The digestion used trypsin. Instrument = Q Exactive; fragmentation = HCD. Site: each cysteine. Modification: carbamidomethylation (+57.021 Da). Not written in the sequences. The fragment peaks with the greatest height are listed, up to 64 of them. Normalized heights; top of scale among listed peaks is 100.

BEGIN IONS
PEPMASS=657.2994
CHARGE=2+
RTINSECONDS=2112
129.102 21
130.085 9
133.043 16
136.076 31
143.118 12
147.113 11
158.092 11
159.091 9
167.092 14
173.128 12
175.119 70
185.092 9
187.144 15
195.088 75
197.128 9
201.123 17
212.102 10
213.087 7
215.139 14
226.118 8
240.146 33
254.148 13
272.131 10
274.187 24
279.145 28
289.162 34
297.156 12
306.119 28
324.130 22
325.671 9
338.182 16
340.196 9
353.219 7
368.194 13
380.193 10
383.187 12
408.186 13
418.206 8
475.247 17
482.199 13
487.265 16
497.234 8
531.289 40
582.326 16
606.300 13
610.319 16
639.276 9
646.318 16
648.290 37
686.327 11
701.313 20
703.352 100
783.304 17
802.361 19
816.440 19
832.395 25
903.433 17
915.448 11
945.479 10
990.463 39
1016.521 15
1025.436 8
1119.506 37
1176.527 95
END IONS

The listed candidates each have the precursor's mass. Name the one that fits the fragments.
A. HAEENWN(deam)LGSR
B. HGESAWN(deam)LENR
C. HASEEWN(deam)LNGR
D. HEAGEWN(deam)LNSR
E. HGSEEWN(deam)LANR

Pick B, HGESAWN(deam)LENR. Matched b and y ions: 2 for A, 15 for B, 2 for C, 2 for D and 7 for E.

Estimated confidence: 99%
Peak annotations: y(1)-NH3 158.09; Imm-W 159.09; a(2) 167.09; y(1) 175.12; b(2) 195.09; y(2) 289.16; b(3)-H2O 306.12; b(3) 324.13; y(6)-NH3²⁺ 408.19; y(3) 418.21; b(5) 482.20; y(4) 531.29; y(5) 646.32; p-H2O²⁺ 648.29; b(7) 783.30; y(6) 832.40; y(7) 903.43; y(8) 990.46; b(9) 1025.44; y(9) 1119.51; y(10) 1176.53